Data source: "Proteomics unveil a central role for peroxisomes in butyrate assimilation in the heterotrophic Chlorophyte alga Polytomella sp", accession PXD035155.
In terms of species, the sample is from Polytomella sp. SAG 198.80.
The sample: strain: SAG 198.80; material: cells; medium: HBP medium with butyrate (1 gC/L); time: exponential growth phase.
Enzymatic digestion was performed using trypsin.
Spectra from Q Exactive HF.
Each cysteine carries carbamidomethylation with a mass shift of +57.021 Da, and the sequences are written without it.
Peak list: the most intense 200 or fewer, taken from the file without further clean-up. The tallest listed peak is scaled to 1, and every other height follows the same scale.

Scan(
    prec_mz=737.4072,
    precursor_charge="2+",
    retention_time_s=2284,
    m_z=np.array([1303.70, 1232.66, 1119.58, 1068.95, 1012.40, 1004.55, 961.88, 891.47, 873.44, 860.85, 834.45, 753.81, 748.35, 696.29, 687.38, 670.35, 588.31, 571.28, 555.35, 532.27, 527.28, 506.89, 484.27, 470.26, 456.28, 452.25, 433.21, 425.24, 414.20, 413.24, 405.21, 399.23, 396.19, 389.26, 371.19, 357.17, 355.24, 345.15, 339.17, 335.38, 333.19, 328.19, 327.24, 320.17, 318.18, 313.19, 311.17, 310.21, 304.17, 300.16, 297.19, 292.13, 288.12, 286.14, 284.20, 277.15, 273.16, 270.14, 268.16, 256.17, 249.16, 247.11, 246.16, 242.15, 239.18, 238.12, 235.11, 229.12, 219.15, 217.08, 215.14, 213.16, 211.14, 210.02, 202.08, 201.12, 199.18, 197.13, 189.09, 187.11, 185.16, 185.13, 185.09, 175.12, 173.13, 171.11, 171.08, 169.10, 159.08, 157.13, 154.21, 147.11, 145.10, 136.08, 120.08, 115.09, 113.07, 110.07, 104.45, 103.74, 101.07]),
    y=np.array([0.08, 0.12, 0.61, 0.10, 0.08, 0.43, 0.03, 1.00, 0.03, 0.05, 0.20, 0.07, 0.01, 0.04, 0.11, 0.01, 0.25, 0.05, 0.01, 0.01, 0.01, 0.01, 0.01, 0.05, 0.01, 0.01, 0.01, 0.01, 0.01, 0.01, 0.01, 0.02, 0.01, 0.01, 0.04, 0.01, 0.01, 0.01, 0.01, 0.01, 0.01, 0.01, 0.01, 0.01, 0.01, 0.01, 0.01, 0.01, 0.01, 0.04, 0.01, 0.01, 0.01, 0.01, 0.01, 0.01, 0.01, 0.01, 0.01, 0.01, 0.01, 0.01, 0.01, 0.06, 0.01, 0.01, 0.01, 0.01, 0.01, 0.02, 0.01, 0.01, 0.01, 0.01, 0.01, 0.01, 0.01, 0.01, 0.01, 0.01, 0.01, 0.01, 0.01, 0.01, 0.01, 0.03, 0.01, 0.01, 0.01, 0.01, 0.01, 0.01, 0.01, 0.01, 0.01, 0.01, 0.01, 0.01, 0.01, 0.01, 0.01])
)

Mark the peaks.
- y1 +R, 175.12
- y2 +A, 246.16
- y3 +S, 333.19
- y6 +PSA, 588.31
- y7 +V, 687.38
- y8 +F, 834.45
- y9 +G, 891.47
- y10 +I, 1004.55
- y11 +D, 1119.58
- y12 +L, 1232.66
- y13 +A, 1303.70
- b2 +VA, 171.11
- b3 +A, 242.15
- b4 +L, 355.24
- b5 +D, 470.26
- y6-NH3, 571.28
- y7-NH3, 670.35
- b5-H2O, 452.25
- a4, 327.24
- internal-AL-CO, 157.13
- internal-SA, 159.08
- internal-PS, 185.09
- internal-AL, 185.13
- internal-VP, 197.13
- internal-LD-CO, 201.12
- internal-LD, 229.12
- internal-AAL, 256.17
- internal-DIG, 286.14
- internal-ALD, 300.16
- internal-GFV, 304.17
- internal-IGF, 318.18
- internal-AALD, 371.19
- internal-LDIG, 399.23
- internal-ALDI, 413.24
- internal-PSASA, 414.20
- internal-DIGF, 433.21
- immonium F, 120.08

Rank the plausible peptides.
  VAALDIGFVPSASAR, 99%

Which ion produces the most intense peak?
The identity of the m/z 891.47 peak is y9: the last 9 residues (GFVPSASAR), charge 1+.

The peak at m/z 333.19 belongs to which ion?
The peak at m/z 333.19 is assigned to y3, which represents the last 3 residues (SAR), charge 1+.

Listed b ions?
b2, b3, b4 and b5.

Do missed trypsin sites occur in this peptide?
No site was missed.